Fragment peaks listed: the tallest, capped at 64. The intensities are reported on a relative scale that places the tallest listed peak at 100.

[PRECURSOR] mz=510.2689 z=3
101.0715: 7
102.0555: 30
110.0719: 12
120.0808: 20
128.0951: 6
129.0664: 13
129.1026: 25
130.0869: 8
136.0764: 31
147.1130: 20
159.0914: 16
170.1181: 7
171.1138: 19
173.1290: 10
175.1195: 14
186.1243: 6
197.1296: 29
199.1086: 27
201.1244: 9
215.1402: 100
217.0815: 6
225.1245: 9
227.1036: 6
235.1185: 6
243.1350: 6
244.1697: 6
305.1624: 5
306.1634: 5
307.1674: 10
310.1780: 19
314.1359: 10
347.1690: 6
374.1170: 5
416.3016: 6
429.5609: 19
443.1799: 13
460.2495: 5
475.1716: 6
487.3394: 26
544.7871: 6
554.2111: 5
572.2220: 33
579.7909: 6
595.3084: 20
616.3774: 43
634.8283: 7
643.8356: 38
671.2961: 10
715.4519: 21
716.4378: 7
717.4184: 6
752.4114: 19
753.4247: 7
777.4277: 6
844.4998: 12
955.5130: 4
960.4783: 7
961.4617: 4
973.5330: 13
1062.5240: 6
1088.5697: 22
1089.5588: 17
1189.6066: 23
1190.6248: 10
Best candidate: EIPTDEEVEAIRK (confidence 99%)
PTMs: none
Error: +4.5 ppm
Matched intensity: 62%
Bond coverage: 10 of 12
Protein match: Mitochondrial inner membrane m-AAA protease component YTA12 (YTA12, P40341)
Protein positions: 63-75
Neutral mass: 1527.785 Da
Order not fixed by the main ion series: E1-I2, I11-R12
Peak labels: y1 = 147.1130, y3 = 416.3016, y4 = 487.3394, y4^2 = 244.1697, y5 = 616.3774, y6 = 715.4519, y7 = 844.4998, y8 = 973.5330, y9 = 1088.5697, y9^2 = 544.7871, y10 = 1189.6066, y10^2 = 595.3084, y11^2 = 643.8356, y11^3 = 429.5609, b2 = 243.1350, y1-H2O = 129.1026, y1-NH3 = 130.0869, y8-H2O = 955.5130, y11-H2O^2 = 634.8283, b2-H2O = 225.1245, a1 = 102.0555, a2 = 215.1402, internal PT-CO = 171.1138, internal PT = 199.1086, internal TD = 217.0815, internal PTD = 314.1359, internal PTDE = 443.1799, internal TDEE = 475.1716, internal PTDEE = 572.2220

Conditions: In terms of species, the sample is from Saccharomyces cerevisiae. Recorded for this sample: material: mitochondria; genotype: wild type; method: Orbitrap Exploris 480, DDA positive mode. Cleavage enzyme: trypsin. Fragment ions were generated by HCD.